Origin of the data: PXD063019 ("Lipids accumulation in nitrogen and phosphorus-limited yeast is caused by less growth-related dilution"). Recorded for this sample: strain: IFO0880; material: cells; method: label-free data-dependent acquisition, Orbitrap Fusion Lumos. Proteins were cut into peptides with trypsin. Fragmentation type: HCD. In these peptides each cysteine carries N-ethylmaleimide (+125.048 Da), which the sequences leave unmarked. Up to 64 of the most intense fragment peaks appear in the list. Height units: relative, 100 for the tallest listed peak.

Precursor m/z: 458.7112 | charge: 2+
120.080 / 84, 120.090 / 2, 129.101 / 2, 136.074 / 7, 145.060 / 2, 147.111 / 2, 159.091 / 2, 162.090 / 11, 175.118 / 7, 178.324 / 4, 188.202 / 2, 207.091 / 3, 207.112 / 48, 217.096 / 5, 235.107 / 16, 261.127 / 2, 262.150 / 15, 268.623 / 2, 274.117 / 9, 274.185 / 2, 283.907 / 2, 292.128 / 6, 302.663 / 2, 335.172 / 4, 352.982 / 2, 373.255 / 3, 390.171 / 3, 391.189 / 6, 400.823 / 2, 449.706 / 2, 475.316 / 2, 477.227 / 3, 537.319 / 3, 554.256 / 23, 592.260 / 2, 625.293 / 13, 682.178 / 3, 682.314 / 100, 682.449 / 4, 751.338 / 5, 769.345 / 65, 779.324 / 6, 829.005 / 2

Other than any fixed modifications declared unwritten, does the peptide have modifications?
None to report.

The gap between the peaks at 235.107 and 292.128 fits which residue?
Difference 57.021, in line with glycine (G) (residue mass 57.021).

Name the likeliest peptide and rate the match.
#1 FSGAYESR - 99%

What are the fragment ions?
175.118 [y1]; 262.150 [y2]; 391.189 [y3]; 554.256 [y4]; 625.293 [y5]; 682.314 [y6]; 769.345 [y7]; 235.107 [b2]; 292.128 [b3]; 268.623 [y4-18^2]; 751.338 [y7-18]; 217.096 [b2-18]; 274.117 [b3-18]; 207.112 [a2]; 449.706 [parent-18^2]; 145.060 [internal SG]; 120.080 [imm(F)]; 136.074 [imm(Y)]

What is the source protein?
alcohol dehydrogenase (FGENESH: predicted gene_7.349, A0A0K3CGK2, Rhodotorula toruloides), residues 29 to 36 (other genes whose proteins hold it: 3).

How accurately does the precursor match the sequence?
Theoretical m/z 458.7116; mass error -0.9 ppm.